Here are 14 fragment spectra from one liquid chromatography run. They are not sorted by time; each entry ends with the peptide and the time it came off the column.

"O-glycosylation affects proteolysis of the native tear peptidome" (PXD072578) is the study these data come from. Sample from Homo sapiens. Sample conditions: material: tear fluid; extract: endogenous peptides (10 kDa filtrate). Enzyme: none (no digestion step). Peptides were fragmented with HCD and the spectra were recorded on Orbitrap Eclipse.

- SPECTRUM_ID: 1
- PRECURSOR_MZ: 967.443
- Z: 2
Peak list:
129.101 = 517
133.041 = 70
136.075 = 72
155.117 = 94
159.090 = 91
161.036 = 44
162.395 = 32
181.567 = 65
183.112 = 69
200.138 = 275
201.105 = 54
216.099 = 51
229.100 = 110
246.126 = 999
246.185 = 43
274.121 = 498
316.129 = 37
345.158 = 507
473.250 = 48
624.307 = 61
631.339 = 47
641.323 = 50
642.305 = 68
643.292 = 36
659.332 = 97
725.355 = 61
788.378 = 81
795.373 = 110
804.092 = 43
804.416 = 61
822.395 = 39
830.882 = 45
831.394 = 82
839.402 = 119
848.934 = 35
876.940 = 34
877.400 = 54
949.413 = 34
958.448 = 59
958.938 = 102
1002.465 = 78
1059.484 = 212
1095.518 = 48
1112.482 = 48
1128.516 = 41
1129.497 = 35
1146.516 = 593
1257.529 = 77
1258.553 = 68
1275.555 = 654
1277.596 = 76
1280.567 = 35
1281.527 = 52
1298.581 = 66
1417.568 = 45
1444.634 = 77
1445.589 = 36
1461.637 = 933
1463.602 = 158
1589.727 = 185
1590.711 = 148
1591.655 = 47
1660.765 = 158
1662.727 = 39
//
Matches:
* C[Carbamidomethyl]LAKWESGYNTRATNY | firm
Assigned peaks: a1 (133.041), Imm-Y (136.075), Imm-W (159.090), internal AK (200.138), internal NT (216.099), a2 (246.126), b2 (274.121), internal WE (316.129), b3 (345.158), b4 (473.250), y5 (624.307), a5 (631.339), b5-18 (641.323), b5-17 (642.305), b5 (659.332), y6 (725.355), b6 (788.378), y13^2+ (795.373), y14^2+ (830.882), y7 (839.402), p-18^2+ (958.448), p-17^2+ (958.938), y8 (1002.465), y9 (1059.484), y10-18 (1128.516), y10-17 (1129.497), y10 (1146.516), y11 (1275.555), y12 (1461.637), y13 (1589.727), y14 (1660.765)
Eluted at 42.4 min

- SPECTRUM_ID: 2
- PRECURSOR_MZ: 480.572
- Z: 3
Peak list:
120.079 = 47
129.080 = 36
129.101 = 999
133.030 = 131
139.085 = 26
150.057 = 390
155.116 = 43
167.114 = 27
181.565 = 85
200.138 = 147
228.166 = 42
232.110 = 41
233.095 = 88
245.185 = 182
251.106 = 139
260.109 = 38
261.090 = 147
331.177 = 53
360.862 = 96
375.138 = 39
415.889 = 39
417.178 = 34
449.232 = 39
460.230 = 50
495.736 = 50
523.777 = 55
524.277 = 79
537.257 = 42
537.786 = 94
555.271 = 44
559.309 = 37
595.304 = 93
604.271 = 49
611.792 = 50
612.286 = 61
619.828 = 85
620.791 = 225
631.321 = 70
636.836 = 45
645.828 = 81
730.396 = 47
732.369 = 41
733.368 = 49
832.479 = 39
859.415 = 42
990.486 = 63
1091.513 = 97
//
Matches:
* AKMEVKKC[Carbamidomethyl]VDTM | firm
Assigned peaks: y1 (150.057), b2 (200.138), y2-18 (233.095), y2 (251.106), b3 (331.177), b4 (460.230), b9^2+ (537.786), y9^2+ (555.271), b10^2+ (595.304), y10-18^2+ (611.792), y10-17^2+ (612.286), y10^2+ (620.791), b11-18^2+ (636.836), b11^2+ (645.828), y9-18 (1091.513)
Eluted at 24.1 min

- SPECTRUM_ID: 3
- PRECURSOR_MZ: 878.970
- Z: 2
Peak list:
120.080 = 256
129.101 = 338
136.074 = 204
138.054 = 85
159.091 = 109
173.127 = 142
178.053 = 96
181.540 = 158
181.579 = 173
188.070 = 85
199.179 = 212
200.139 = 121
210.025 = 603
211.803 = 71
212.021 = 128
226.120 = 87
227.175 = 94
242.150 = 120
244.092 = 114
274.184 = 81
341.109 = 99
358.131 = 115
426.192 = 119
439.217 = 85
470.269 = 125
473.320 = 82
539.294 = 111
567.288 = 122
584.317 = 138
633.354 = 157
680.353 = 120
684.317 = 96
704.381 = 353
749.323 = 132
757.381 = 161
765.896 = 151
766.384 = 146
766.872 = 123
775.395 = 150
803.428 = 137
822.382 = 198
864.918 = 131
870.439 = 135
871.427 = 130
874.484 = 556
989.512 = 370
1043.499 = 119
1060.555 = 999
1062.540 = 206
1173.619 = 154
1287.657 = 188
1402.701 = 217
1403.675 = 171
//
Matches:
* LLQDNIADAVAC[Carbamidomethyl]AKRV | firm
Assigned peaks: a2 (199.179), internal AK (200.139), b2 (227.175), internal LQ (242.150), internal QD (244.092), y2 (274.184), internal QDN (358.131), b4 (470.269), y4 (473.320), b5-17 (567.288), y5 (633.354), b6-17 (680.353), y6 (704.381), y14-17^2+ (757.381), y14^2+ (765.896), y8 (874.484), y9 (989.512), y10 (1060.555), y11 (1173.619), y13 (1402.701)
Eluted at 57.1 min

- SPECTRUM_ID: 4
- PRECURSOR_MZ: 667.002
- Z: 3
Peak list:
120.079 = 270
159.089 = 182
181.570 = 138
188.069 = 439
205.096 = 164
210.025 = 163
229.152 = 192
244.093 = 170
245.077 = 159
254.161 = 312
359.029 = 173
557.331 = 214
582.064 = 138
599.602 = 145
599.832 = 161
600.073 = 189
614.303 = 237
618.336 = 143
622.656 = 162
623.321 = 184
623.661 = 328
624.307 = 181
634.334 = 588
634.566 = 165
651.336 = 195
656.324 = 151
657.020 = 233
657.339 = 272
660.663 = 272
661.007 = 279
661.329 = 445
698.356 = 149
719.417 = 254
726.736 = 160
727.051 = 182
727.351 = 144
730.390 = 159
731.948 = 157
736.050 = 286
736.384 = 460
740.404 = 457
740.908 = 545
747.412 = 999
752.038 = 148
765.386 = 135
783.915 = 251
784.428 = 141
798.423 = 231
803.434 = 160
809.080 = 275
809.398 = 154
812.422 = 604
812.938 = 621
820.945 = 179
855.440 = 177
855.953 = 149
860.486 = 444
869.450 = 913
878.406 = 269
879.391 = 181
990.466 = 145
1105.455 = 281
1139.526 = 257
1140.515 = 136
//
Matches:
* RPPPEGLLPRPPGDSGNQD | firm
Assigned peaks: y2-18 (244.093), y2-17 (245.077), b2 (254.161), b10^2+ (557.331), b6 (634.334), p-18^3+ (661.007), p-17^3+ (661.329), a7 (719.417), b7-17 (730.390), b14^2+ (740.404), b14^2+ isotope (740.908), b7 (747.412), b15^2+ (783.915), b16-18^2+ (803.434), b16^2+ (812.422), b8 (860.486), b17^2+ (869.450), y11 (1139.526)
Eluted at 43.2 min

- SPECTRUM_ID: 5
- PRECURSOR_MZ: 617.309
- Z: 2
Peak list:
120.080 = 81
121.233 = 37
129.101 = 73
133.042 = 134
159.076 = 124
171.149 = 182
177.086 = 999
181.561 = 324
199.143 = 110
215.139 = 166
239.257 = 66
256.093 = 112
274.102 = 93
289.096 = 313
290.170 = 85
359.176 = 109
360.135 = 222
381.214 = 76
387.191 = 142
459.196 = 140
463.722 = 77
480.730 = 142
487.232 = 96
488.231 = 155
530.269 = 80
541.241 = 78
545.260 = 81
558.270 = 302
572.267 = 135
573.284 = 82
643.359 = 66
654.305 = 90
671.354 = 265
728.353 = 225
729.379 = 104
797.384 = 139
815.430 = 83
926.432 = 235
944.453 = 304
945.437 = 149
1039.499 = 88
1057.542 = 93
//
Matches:
* VVC[Carbamidomethyl]QALGSEITG | firm
Assigned peaks: Imm-C(cam) (133.042), y2-18 (159.076), a2 (171.149), y2 (177.086), b2 (199.143), internal IT (215.139), internal GSE-18 (256.093), internal GSE (274.102), internal C[Carbamidomethyl]Q (289.096), y3 (290.170), b3 (359.176), internal C[Carbamidomethyl]QA (360.135), b4 (487.232), y5-18 (488.231), b5-17 (541.241), y6-18 (545.260), b5 (558.270), a6 (643.359), b6 (671.354), y8-18 (729.379), b8-18 (797.384), b9-18 (926.432), b9 (944.453), b10 (1057.542)
Eluted at 49.4 min

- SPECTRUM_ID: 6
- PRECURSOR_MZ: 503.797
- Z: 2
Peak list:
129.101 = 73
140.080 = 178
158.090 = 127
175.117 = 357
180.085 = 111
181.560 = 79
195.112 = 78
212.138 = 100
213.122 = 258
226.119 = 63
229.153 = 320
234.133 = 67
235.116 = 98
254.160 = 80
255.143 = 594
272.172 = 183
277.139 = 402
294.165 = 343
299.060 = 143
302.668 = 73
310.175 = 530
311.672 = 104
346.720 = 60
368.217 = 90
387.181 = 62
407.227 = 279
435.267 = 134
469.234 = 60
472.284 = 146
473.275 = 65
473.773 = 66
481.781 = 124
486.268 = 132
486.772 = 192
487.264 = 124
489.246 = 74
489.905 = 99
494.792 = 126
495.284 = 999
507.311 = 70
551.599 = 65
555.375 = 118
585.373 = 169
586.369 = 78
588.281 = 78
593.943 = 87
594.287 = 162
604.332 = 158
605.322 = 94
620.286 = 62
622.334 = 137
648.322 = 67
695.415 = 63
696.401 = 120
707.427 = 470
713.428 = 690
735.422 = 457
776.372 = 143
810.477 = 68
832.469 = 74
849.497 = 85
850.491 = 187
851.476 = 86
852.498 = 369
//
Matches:
* HRQLSLPR | firm
Assigned peaks: y1-17 (158.090), y1 (175.117), y2-18 (254.160), y2-17 (255.143), y2 (272.172), b2-17 (277.139), b2 (294.165), b5-18^2+ (302.668), b5^2+ (311.672), b6^2+ (368.217), y7^2+ (435.267), y4 (472.284), p-18^2+ (494.792), p-17^2+ (495.284), y5 (585.373), b5-18 (604.332), b5-17 (605.322), b5 (622.334), y6-18 (695.415), y6-17 (696.401), a6 (707.427), y6 (713.428), b6 (735.422), b7 (832.469), y7-17 (852.498)
Eluted at 21.6 min

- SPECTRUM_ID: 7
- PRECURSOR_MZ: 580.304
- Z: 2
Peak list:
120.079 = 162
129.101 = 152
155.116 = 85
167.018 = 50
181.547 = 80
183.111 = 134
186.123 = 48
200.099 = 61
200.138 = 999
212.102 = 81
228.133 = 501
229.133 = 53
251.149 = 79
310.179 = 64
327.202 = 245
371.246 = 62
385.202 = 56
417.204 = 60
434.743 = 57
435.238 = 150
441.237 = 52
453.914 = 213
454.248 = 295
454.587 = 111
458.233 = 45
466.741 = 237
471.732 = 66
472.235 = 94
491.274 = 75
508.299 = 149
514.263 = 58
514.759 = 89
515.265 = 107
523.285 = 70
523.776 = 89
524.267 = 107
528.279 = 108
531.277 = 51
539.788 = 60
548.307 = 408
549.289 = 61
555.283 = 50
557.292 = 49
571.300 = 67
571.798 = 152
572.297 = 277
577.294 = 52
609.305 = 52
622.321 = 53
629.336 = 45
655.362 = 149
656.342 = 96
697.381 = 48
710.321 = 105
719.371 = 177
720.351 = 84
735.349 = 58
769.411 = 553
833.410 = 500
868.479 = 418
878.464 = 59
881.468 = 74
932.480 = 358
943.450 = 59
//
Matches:
* NLVNFHRM[Oxidation]I | firm
Assigned peaks: Imm-F (120.079), a2 (200.138), b2 (228.133), b3-17 (310.179), b3 (327.202), y6^2+ (417.204), y7-64^2+ (434.743), y3 (435.238), internal FHR (441.237), y7-17^2+ (458.233), y7^2+ (466.741), y4-64 (508.299), b8^2+ (514.759), b8^2+ isotope (515.265), y8^2+ (523.285), p-64^2+ (548.307), p-18^2+ (571.300), p-17^2+ (571.798), y4 (572.297), y5 (719.371), y6-64 (769.411), y6 (833.410), y7-64 (868.479), b7 (881.468), y7 (932.480)
Eluted at 38.7 min

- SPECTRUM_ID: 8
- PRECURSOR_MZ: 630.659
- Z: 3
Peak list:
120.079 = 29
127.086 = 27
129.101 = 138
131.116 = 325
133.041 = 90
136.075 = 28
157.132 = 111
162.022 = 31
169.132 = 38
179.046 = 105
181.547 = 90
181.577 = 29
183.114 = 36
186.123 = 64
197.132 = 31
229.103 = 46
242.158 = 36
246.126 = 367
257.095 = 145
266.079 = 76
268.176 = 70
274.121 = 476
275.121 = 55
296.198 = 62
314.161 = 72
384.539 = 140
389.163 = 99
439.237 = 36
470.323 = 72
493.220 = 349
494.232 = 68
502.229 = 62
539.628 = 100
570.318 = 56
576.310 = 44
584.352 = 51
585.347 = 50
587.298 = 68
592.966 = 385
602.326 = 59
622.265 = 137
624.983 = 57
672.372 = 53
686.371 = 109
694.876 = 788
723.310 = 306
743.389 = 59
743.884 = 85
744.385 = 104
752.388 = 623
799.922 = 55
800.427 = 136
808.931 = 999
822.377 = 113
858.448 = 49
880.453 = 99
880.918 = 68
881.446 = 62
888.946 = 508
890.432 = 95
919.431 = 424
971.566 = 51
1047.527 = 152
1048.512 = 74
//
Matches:
* LC[Carbamidomethyl]LDGKRKPVTEARSC[Carbamidomethyl] | firm
Assigned peaks: Imm-C(cam) (133.041), y1 (179.046), internal GK (186.123), a2 (246.126), y2 (266.079), b2 (274.121), internal GKRK (470.323), y4 (493.220), b4 (502.229), y15^3+ (592.966), y5 (622.265), p-17^3+ (624.983), y12^2+ (694.876), y6 (723.310), y13-18^2+ (743.389), y13-18^2+ isotope (743.884), y13-18^2+ 2nd isotope (744.385), y13^2+ (752.388), y14-18^2+ (799.922), y14^2+ (808.931), y7 (822.377), y15^2+ (888.946), y8 (919.431), y9 (1047.527)
Eluted at 23.6 min

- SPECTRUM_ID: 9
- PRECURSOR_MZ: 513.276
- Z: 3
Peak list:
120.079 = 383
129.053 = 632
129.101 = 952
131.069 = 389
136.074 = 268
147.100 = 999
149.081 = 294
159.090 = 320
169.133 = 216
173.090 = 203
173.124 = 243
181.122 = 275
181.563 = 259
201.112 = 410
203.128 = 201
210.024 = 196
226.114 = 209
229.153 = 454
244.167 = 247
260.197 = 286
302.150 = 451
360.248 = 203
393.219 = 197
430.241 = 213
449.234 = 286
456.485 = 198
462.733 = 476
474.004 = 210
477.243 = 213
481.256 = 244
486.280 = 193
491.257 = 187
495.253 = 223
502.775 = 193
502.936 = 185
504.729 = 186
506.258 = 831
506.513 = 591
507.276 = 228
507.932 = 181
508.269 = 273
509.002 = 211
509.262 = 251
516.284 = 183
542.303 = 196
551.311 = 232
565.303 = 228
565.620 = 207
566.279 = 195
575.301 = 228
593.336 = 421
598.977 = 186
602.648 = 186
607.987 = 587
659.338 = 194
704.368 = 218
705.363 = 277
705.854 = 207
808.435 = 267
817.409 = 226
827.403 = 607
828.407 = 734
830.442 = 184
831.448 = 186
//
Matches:
* KPKGMTSSQWFKI | firm
Assigned peaks: Imm-F (120.079), Imm-W (159.090), y2 (260.197), p-18^3+ (507.276), b5 (542.303), b10^2+ (566.279), y4 (593.336), y5-17 (704.368), y12^2+ (705.363), y6 (808.435), b8 (817.409)
Eluted at 44.3 min

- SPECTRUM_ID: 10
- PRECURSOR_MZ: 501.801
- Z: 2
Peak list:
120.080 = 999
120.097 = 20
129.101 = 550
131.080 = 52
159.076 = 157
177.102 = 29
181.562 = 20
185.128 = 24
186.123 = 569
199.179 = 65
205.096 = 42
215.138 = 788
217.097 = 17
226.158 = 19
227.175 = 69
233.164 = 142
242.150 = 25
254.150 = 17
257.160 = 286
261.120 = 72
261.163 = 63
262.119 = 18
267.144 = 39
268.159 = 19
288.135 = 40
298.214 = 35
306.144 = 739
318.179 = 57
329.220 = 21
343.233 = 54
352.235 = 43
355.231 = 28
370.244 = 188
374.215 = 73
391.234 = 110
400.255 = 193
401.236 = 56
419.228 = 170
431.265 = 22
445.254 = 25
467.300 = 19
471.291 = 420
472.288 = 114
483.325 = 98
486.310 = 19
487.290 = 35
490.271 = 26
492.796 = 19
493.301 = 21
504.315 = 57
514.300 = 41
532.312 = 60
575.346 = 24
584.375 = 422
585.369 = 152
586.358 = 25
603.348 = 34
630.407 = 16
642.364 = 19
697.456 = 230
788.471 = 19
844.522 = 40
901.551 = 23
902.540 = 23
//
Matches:
* TGFLLAGKPV | firm
Assigned peaks: Imm-F (120.080), a2 (131.080), b2 (159.076), internal GF-28 (177.102), internal LA (185.128), internal GK (186.123), internal LL-28 (199.179), internal GF (205.096), y2 (215.138), internal LL (227.175), internal LAG (242.150), internal AGK (257.160), b3-18 (288.135), internal LLA (298.214), b3 (306.144), internal GFL (318.179), y3 (343.233), internal LLAG (355.231), internal LAGK (370.244), a4 (391.234), y4 (400.255), b4 (419.228), internal GFLL (431.265), y5 (471.291), p-18^2+ (492.796), p-18^2+ isotope (493.301), a5 (504.315), b5-18 (514.300), b5 (532.312), y6 (584.375), b6 (603.348), b7-18 (642.364), y7 (697.456), b8 (788.471), y8 (844.522), y9 (901.551)
Eluted at 51.4 min

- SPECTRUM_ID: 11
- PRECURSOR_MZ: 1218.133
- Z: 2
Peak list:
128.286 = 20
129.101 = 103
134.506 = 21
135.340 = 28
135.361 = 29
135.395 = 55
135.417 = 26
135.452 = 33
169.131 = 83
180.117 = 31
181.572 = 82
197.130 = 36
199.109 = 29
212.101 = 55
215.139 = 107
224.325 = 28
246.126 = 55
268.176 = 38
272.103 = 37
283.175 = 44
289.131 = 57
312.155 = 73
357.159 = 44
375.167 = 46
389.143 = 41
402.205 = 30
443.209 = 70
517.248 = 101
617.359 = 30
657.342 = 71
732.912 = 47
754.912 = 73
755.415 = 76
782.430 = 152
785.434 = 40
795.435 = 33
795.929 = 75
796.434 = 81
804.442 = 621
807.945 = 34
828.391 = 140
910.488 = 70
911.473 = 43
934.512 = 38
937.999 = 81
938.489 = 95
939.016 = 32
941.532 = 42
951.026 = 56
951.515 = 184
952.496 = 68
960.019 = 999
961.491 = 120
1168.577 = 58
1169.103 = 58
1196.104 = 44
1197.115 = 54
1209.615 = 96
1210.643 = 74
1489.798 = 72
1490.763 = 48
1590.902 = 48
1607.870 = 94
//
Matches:
* KC[Carbamidomethyl]LDPVDTPNPTRRKPGKC[Carbamidomethyl]PV | firm
Assigned peaks: y2-18 (197.130), internal TP (199.109), internal PN (212.101), y2 (215.139), b2-17 (272.103), internal KPG (283.175), b2 (289.131), internal DPV (312.155), y3-18 (357.159), y3 (375.167), internal PGKC[Carbamidomethyl] (443.209), b4 (517.248), y6 (657.342), y7 (785.434), y14-18^2+ (795.435), y14-17^2+ (795.929), y14-17^2+ isotope (796.434), y14^2+ (804.442), b7 (828.391), y16^2+ (911.473), b16^2+ (938.489), y8 (941.532), y17-18^2+ (951.026), y17-17^2+ (951.515), y17^2+ (960.019), p-17^2+ (1209.615), y13-17 (1489.798), y14 (1607.870)
Eluted at 27.8 min

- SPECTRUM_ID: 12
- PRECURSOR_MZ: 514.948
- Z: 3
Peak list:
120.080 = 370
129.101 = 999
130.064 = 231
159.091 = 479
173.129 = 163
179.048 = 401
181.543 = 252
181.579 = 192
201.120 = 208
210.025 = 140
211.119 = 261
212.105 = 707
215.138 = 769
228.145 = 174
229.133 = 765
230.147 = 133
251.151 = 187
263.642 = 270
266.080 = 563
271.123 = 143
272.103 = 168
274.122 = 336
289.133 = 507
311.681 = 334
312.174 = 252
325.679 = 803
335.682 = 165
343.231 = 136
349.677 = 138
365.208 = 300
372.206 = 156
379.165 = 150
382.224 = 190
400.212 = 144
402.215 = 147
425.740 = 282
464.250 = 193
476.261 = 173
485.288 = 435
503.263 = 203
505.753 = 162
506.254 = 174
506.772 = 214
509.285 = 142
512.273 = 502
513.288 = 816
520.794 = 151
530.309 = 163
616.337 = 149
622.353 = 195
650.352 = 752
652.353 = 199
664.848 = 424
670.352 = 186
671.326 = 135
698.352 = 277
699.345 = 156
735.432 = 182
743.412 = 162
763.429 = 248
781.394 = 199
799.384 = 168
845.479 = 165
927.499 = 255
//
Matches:
* ARHFWTKIC[Carbamidomethyl]KPV | firm
Assigned peaks: Imm-F (120.080), Imm-W (159.091), b2-17 (211.119), y2 (215.138), b2 (228.145), y3 (343.231), b5^2+ (349.677), b3 (365.208), internal KIC[Carbamidomethyl] (402.215), b7^2+ (464.250), y4 (503.263), p-17^3+ (509.285), b4 (512.273), b8^2+ (520.794), internal KIC[Carbamidomethyl]K (530.309), y5 (616.337), b10^2+ (664.848), a5 (670.352), b5 (698.352), b6-18 (781.394), b6 (799.384), y7 (845.479), b7 (927.499)
Eluted at 34.1 min

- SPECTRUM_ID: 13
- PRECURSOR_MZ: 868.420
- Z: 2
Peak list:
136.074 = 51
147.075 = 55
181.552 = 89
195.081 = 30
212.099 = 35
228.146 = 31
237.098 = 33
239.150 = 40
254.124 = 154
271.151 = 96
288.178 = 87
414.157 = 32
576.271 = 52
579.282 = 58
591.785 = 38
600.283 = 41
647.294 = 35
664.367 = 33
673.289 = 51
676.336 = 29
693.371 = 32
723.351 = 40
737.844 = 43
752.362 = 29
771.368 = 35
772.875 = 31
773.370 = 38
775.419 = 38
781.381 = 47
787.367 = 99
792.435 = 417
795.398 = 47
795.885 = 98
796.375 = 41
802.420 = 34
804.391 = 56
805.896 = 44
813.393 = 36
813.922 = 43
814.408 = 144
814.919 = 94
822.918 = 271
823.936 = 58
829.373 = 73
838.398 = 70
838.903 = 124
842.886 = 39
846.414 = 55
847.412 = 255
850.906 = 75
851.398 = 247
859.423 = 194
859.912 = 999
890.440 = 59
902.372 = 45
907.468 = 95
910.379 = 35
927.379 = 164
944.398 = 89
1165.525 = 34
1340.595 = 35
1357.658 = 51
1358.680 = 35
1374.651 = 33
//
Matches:
* NRC[Carbamidomethyl]QNRDVRQYVQ | firm
Assigned peaks: Imm-Y (136.074), y1 (147.075), b2-17 (254.124), b2 (271.151), b3-17 (414.157), b9-17^2+ (591.785), b9^2+ (600.283), b5 (673.289), y5-17 (676.336), y5 (693.371), y6-17 (775.419), y6 (792.435), b12^2+ (795.398), b6 (829.373), p-18^2+ (859.423), p-17^2+ (859.912), y7-17 (890.440), y7 (907.468), b7-17 (927.379), b7 (944.398)
Eluted at 23.8 min

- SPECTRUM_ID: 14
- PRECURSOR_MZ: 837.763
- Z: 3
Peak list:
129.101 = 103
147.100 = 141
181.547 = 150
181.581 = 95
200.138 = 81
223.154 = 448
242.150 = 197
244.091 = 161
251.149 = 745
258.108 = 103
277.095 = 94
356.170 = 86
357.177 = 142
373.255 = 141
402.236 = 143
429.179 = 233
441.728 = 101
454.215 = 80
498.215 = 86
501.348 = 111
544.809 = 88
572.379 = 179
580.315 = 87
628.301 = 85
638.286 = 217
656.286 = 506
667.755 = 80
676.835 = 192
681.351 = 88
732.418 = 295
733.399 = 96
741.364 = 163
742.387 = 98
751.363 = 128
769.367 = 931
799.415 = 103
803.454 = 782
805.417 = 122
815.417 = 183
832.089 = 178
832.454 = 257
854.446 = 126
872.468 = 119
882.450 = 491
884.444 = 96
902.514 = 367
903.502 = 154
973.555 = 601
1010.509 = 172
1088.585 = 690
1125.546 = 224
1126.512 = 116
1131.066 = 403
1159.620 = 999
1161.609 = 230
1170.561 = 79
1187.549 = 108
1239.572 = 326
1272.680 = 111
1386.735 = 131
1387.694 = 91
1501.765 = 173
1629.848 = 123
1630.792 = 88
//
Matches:
* HLSC[Carbamidomethyl]SALLQDNIADAVAC[Carbamidomethyl]AKRVV | firm
Assigned peaks: internal AK (200.138), a2 (223.154), internal LQ (242.150), internal QD (244.091), b2 (251.149), internal ADA (258.108), internal LQD (357.177), y3 (373.255), y7^2+ (402.236), b8^2+ (441.728), b4 (498.215), y4 (501.348), y5 (572.379), y11^2+ (580.315), b6 (656.286), b12^2+ (676.835), y6 (732.418), a7 (741.364), y14-18^2+ (742.387), b7-18 (751.363), b7 (769.367), y7 (803.454), y15^2+ (815.417), p-17^3+ (832.089), b8 (882.450), y8 (902.514), y9 (973.555), b9 (1010.509), y10 (1088.585), b10 (1125.546), y21^2+ (1131.066), y11 (1159.620), b11 (1239.572), y13 (1386.735), y14 (1501.765), y15 (1629.848)
Eluted at 71.4 min